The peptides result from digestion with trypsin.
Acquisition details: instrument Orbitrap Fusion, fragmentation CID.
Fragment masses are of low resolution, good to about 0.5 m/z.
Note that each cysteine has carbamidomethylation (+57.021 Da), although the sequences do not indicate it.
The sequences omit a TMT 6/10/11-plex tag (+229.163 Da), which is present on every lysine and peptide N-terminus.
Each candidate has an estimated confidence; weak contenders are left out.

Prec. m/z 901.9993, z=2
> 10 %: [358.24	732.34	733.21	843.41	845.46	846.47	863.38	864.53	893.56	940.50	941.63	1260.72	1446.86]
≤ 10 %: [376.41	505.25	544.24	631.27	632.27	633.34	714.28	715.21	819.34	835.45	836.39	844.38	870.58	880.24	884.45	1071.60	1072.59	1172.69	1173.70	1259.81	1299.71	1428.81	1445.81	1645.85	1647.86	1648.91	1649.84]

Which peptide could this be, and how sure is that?
#1 QWSTMPPLQEK 99%

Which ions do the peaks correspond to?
{"376.41": "y1 +K", "505.25": "y2 +E", "633.34": "y3 +Q", "843.41": "y5 +PL", "940.50": "y6 +P", "1071.60": "y7 +M", "1172.69": "y8 +T", "1259.81": "y9 +S", "1445.81": "y10 +W", "544.24": "b2 +QW", "631.27": "b3 +S", "732.34": "b4 +T", "863.38": "b5 +M", "1428.81": "y10-NH3", "845.46": "b5-H2O", "835.45": "a5", "358.24": "b1 or y1-H2O", "844.38": "y5 isotope", "846.47": "b5-H2O isotope"}

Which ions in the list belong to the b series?
b2, b3, b4 and b5.

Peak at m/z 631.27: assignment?
The ion b3 accounts for m/z 631.27: the first 3 residues (QWS), charge 1+.